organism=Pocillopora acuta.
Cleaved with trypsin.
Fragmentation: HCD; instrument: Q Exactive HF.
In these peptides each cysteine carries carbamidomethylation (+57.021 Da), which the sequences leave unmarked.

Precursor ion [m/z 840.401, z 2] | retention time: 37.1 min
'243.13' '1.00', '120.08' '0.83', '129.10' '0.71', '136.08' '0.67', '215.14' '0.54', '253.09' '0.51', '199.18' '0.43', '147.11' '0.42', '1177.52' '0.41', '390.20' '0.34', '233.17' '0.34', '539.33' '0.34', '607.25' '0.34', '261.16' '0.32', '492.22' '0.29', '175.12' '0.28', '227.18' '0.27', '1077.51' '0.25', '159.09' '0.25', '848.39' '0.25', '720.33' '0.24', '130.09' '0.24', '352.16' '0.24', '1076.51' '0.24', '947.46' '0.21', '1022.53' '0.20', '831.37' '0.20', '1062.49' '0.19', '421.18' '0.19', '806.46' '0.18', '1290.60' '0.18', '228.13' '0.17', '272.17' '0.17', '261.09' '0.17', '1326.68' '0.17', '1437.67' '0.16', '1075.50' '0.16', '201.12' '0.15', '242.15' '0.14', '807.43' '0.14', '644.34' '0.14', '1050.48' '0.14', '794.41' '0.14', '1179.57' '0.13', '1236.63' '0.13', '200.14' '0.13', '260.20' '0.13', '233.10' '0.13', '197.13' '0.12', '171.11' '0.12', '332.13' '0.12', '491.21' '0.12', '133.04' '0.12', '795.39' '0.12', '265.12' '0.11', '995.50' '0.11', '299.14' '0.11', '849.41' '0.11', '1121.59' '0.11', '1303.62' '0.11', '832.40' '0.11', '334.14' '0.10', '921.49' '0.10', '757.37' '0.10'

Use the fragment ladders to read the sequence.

Converting the precursor at m/z 840.401 (2+) to neutral mass gives 1678.787 Da.

y-ion series, C-terminus onward, starting at 19.018 (water plus a proton):
y1 147.11: +128.09 = K
y2 261.16: +114.05 = N
y3 421.18: +160.02 = C(+57.02)
y4 492.22: +71.04 = A
y5 607.25: +115.03 = D
y6 720.33: +113.08 = L/I
y7 848.39: +128.06 = Q
y8 947.46: +99.07 = V
y9 1062.49: +115.03 = D
y10 1177.52: +115.03 = D
y11 1290.60: +113.08 = L/I
y12 1437.67: +147.07 = F
Subtracting the last y ion from MH+: 242.12 = tentatively E + L/I, or K + N, order unknown

b series, reading in from the N-terminus, initial value a proton (1.007):
b2 243.13: +242.12 = tentatively E + L/I, or K + N, order unknown
b3 390.20: +147.07 = F
b(n) 832.40: +442.20 = a gap of unknown composition

Partial sequence: [gap 242.12]FLDDVQLDACNK. Read L as L or I.

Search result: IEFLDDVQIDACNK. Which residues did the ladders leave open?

Gap 242.12 -> IE (242.127)
Its calculated mass is 1678.787 Da, and the precursor gives 1678.787.

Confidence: 99%
Marked peaks:
| m/z | ion |
|---|---|
| 120.08 | imm(F) |
| 129.10 | y1-H2O |
| 130.09 | y1-NH3 |
| 133.04 | imm(C(cam)) |
| 147.11 | y1 |
| 200.14 | int. VQ-CO |
| 215.14 | a2 |
| 228.13 | int. VQ |
| 242.15 | int. QI |
| 243.13 | b2 |
| 261.16 | y2 |
| 390.20 | b3 |
| 421.18 | y3 |
| 491.21 | int. FLDD |
| 492.22 | y4 |
| 607.25 | y5 |
| 720.33 | y6 |
| 831.37 | y7-NH3 |
| 832.40 | b7 |
| 848.39 | y7 |
| 947.46 | y8 |
| 1062.49 | y9 |
| 1177.52 | y10 |
| 1290.60 | y11 |
| 1437.67 | y12 |